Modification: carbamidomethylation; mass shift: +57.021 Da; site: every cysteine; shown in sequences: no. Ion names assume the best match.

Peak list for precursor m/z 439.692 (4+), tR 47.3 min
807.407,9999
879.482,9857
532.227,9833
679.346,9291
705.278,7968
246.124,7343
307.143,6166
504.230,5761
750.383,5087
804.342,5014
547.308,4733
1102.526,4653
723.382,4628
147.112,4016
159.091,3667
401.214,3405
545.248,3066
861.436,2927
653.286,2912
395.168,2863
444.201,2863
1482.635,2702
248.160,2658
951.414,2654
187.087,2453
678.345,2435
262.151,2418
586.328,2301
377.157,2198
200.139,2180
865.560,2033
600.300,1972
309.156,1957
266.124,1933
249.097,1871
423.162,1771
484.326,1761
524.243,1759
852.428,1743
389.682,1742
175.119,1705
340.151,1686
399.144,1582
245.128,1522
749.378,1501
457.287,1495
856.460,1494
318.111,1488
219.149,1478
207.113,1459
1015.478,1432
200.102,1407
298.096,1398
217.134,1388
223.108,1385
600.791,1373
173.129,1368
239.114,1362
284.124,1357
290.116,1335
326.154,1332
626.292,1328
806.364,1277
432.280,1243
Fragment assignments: 147.112: y1+ | 307.143: y2+ | 444.201: y3+ | 545.248: y4+ | 705.278: y5+ | 804.342: y6+ | 951.414: y7+ | 1482.635: y11+ | 290.116: y2-NH3+ | 246.124: a2+ | 377.157: int HQE-H2O | 395.168: int HQE | 399.144: int CTH | 532.227: int HQEH | 159.091: W immonium
Peptide call: SWHQEHFVCTHCK [very high]
Molecular formula: C76H106N24O21S2; Calculated monoisotopic mass: 1754.7406 Da; Matched intensity: 33%; Bond coverage: 8 of 12; Protein match: LIM zinc-binding domain-containing protein (g.16566, A0A1B6FL25); Protein positions: 34-46; Observed mass: 1754.739 Da; Stretches of unproven order: S1-W2, H3-H6

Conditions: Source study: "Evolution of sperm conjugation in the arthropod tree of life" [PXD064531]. Experimental condition: organism: Cuerna striata; material: spermatostyles (pooled from several males); extract: SDS-PAGE gel slice, in-gel tryptic digest; fraction: gel slice 4. Proteins were subjected to digestion with trypsin. Spectra from Orbitrap Fusion Lumos.